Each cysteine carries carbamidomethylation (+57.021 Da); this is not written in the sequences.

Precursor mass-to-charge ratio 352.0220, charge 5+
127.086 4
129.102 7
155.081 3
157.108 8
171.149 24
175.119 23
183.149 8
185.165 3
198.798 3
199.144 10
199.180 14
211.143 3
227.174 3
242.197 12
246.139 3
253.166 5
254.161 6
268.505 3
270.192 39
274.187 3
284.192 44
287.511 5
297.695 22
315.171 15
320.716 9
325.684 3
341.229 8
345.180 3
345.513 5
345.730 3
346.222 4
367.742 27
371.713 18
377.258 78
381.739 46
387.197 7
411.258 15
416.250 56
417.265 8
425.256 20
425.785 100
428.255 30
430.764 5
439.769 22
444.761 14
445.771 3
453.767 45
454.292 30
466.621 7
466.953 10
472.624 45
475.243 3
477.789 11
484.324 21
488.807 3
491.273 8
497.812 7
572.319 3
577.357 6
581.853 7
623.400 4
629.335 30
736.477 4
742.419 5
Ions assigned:
| m/z | ion |
|---|---|
| 175.119 | y1 |
| 274.187 | y2 |
| 484.324 | y4 |
| 320.716 | y5(2+) |
| 377.258 | y6(2+) |
| 425.785 | y7(2+) |
| 284.192 | y7(3+) |
| 454.292 | y8(2+) |
| 497.812 | y9(2+) |
| 581.853 | y11(2+) |
| 472.624 | y13(3+) |
| 270.192 | b2 |
| 341.229 | b3 |
| 297.695 | b5(2+) |
| 198.798 | b5(3+) |
| 346.222 | b6(2+) |
| 381.739 | b7(2+) |
| 425.256 | b8(2+) |
| 453.767 | b9(2+) |
| 157.108 | y1-H2O |
| 623.400 | y5-NH3 |
| 736.477 | y6-NH3 |
| 488.807 | y9-H2O(2+) |
| 253.166 | b2-NH3 |
| 127.086 | b2-NH3(2+) |
| 577.357 | b5-NH3 |
| 416.250 | b8-H2O(2+) |
| 444.761 | b9-H2O(2+) |
| 242.197 | a2 |
| 155.081 | int. GP |
| 183.149 | int. PI-CO |
| 211.143 | int. PI |
| 254.161 | int. PR |
Sequence: RIAPRPASGPIRPIVR (prob. 99%)
Monoisotopic mass: 1755.0744 Da; Precursor error: -0.4 ppm; Intensity explained: 69%; Cleavages seen: 12 of 15; Protein's organism: Homo sapiens; Precursor neutral mass: 1755.074 Da
Probable second peptide in the scan: VVLIGGKPDR, charge 3, m/z 351.89; its peaks: b2 199.144, y3 387.197, y5 572.319, y6 629.335, y7 742.419

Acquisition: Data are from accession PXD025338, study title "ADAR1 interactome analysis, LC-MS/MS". Sample species: Homo sapiens. The sample: strain: HEK-293T; material: cells. Cleavage enzyme: trypsin. MS2 spectra: HCD, acquired on Q Exactive.